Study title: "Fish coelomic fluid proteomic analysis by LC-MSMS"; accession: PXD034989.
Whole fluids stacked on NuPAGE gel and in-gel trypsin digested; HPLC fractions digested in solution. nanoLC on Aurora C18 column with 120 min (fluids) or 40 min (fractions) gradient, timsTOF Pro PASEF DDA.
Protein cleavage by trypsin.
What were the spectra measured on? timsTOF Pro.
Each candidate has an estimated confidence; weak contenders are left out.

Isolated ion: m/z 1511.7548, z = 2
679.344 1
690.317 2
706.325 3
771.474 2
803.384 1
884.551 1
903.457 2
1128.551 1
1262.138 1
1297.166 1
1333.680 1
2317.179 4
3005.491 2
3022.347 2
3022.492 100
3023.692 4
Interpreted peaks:
* 771.474 = y7
* 884.551 = y8 +I
* 2317.179 = y23
* 706.325 = b7
* 803.384 = b8 +P
* 1128.551 = b11 +VPE
* 3022.492 = parent
Top candidate: EVMAAGFPVPEGAGAPNM[Oxidation]PSPDISPLVTVR, 60%; alternatively none of these, 40%
Neutral mass: 3021.495 Da